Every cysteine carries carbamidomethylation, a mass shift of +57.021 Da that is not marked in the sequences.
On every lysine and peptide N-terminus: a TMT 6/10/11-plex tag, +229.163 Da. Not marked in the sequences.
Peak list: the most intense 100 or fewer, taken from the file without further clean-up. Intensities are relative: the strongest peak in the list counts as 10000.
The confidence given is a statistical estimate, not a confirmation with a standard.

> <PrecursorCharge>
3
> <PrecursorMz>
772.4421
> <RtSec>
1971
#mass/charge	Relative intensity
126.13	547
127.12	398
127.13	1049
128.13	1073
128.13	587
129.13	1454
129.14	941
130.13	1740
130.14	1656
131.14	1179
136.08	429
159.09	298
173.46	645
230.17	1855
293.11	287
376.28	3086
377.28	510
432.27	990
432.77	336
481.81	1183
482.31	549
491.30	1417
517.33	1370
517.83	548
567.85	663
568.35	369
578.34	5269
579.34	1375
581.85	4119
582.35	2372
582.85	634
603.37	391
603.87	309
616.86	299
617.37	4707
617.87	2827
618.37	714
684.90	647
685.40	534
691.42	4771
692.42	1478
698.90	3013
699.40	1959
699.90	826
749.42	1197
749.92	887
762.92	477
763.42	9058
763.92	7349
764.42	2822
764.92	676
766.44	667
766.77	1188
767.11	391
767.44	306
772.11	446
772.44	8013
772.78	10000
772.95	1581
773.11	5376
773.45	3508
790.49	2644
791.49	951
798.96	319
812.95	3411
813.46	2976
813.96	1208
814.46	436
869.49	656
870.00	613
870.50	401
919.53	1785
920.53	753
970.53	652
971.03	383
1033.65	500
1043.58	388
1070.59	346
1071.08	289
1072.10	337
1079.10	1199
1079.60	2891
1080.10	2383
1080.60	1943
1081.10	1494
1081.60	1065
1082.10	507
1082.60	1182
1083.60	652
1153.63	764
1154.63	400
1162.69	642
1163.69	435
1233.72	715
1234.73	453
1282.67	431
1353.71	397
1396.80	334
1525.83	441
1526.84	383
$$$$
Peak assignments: 376.28 (y1 +K) | 491.30 (y2 +D) | 578.34 (y3 +S) | 691.42 (y4 +L) | 790.49 (y5 +V) | 919.53 (y6 +E) | 1082.60 (y7 +Y) | 1153.63 (y8 +A) | 1282.67 (y9 +E) | 1353.71 (y10 +A) | 432.27 (b3^2+ +FKE) | 481.81 (b4^2+ +V) | 1033.65 (b5 +A) | 517.33 (b5^2+) | 1162.69 (b6 +E) | 581.85 (b6^2+) | 1233.72 (b7 +A) | 617.37 (b7^2+) | 1396.80 (b8 +Y) | 698.90 (b8^2+) | 1525.83 (b9 +E) | 763.42 (b9^2+) | 812.95 (b10^2+ +V) | 869.49 (b11^2+ +L) | 970.53 (b13^2+ +SD) | 766.44 (precursor-18^3+) | 766.77 (precursor-17^3+) | 772.44 (precursor^3+) | 293.11 (int. YE) | 136.08 (imm Y) | 230.17 (tag ion) | 126.13 (tag reporter) | 127.12 (tag reporter) | 127.13 (tag reporter) | 128.13 (tag reporter) | 128.13 (tag reporter) | 129.13 (tag reporter) | 129.14 (tag reporter) | 130.13 (tag reporter) | 130.14 (tag reporter) | 131.14 (tag reporter) | 377.28 (y1 13C) | 432.77 (b3^2+ 13C) | 482.31 (b4^2+ 13C) | 517.83 (b5^2+ 13C) | 579.34 (y3 13C) | 582.35 (b6^2+ 13C) | 582.85 (b6^2+ 13C2) | 617.87 (b7^2+ 13C) | 618.37 (b7^2+ 13C2) | 692.42 (y4 13C) | 699.40 (b8^2+ 13C) | 699.90 (b8^2+ 13C2) | 763.92 (b9^2+ 13C) | 764.42 (b9^2+ 13C2) | 764.92 (b9^2+ 13C3) | 767.11 (precursor-17^3+ 13C) | 767.44 (precursor-17^3+ 13C2) | 772.78 (precursor^3+ 13C) | 773.11 (precursor^3+ 13C2) | 773.45 (precursor^3+ 13C3) | 791.49 (y5 13C) | 813.46 (b10^2+ 13C) | 813.96 (b10^2+ 13C2) | 814.46 (b10^2+ 13C3) | 870.00 (b11^2+ 13C) | 870.50 (b11^2+ 13C2) | 920.53 (y6 13C) | 971.03 (b13^2+ 13C) | 1083.60 (y7 13C) | 1154.63 (y8 13C) | 1163.69 (b6 13C) | 1234.73 (b7 13C) | 1526.84 (b9 13C)
Possible peptides:
  FKEVAEAYEVLSDK | 99%
PTMs: only the fixed ones
Elemental formula: C98[13C]12H174N19[15N]3O31
Order not shown by the fragments: F1-E3

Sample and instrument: The sample originates from Homo sapiens. Recorded for this sample: material: sperm from semen; clinical group: normal. enzyme=trypsin. Recorded with HCD fragmentation (instrument: Orbitrap Fusion).